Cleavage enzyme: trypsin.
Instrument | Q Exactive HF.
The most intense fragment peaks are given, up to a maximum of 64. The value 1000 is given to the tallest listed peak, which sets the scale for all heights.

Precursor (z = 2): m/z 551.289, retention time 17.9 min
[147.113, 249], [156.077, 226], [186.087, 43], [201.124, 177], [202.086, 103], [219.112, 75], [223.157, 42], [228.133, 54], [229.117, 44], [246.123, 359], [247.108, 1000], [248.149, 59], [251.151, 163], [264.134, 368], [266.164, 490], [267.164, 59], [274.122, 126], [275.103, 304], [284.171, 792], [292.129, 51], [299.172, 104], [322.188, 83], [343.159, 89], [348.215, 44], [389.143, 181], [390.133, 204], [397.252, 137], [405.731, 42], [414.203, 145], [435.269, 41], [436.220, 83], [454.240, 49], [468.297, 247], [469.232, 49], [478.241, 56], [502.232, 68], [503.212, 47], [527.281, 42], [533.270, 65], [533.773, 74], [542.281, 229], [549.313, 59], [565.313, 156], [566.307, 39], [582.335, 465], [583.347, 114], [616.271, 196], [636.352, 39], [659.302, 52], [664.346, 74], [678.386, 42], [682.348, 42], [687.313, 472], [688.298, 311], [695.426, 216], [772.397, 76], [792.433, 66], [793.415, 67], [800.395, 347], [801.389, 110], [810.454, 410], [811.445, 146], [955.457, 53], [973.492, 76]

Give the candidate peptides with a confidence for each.
QYDLNALHK
Confidence: near certain

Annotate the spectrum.
y1 at 147.113 | y2 at 284.171 | y3 at 397.252 | y4 at 468.297 | y5 at 582.335 | y6 at 695.426 | y6++ at 348.215 | y7 at 810.454 | y7++ at 405.731 | y8 at 973.492 | b2 at 292.129 | b8 at 955.457 | b8++ at 478.241 | y2-H2O at 266.164 | y5-NH3 at 565.313 | y6-NH3 at 678.386 | y7-H2O at 792.433 | y7-NH3 at 793.415 | b2-H2O at 274.122 | b2-NH3 at 275.103 | b3-H2O at 389.143 | b3-NH3 at 390.133 | b4-H2O at 502.232 | b4-NH3 at 503.212 | b5-H2O at 616.271 | b6-H2O at 687.313 | b6-NH3 at 688.298 | b7-H2O at 800.395 | b7-NH3 at 801.389 | b8-H2O++ at 469.232 | a2 at 264.134 | parent-H2O++ at 542.281 | int. NA at 186.087 | int. DL-CO at 201.124 | int. LH-CO at 223.157 | int. LN at 228.133 | int. DL at 229.117 | int. LH at 251.151 | int. LNA at 299.172 | int. ALH at 322.188

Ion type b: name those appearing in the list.
b2 and b8.

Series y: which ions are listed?
y1, y2, y3, y4, y5, y6, y7 and y8.

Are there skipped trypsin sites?
There are none.

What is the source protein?
Semenogelin-2 (SEMG2, Q02383), residues 84 to 92 (not unique: other genes encoding it, 1).